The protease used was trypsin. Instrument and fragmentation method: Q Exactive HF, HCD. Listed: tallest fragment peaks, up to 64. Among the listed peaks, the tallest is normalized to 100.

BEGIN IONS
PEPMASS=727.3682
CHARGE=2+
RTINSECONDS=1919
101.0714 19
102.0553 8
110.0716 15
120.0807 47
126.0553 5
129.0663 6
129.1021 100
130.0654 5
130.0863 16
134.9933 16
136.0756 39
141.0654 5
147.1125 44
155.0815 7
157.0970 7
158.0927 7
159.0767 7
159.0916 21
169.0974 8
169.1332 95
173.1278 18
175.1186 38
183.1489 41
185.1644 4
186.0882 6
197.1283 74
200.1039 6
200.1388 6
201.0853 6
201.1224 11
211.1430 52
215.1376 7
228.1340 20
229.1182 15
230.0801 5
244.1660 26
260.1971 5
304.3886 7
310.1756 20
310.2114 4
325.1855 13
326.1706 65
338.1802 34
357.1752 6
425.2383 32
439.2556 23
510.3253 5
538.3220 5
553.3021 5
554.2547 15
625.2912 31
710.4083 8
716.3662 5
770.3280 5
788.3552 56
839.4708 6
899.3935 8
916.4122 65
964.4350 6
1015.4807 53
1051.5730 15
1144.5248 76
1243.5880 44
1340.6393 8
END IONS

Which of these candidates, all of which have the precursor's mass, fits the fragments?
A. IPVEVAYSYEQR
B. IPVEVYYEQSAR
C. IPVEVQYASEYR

Answer: C
Number of matched b and y ions: 10 for A, 10 for B and 14 for C.

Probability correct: 0.99
What each peak is: internal PV-CO 169.1332; y9+ 1144.5248; internal PV 197.1283; internal PVE 326.1706; y7+ 916.4122; y6+ 788.3552; y8+ 1015.4807; b2+ 211.1430; y10+ 1243.5880; a2+ 183.1489; imm(Y) 136.0756; y1+ 175.1186; y2+ 338.1802; internal PVEV 425.2383; y5+ 625.2912; b4+ 439.2556; internal VQ 228.1340; imm(Q) 101.0714; y4+ 554.2547; internal VE 229.1182; internal VE-CO 201.1224; y11+ 1340.6393; imm(E) 102.0553; y7-NH3+ 899.3935; internal AS 159.0767; y1-NH3+ 158.0927; internal VQ-CO 200.1388; internal EVQ 357.1752; internal AS-H2O 141.0654; b5+ 538.3220; a5+ 510.3253; b3+ 310.2114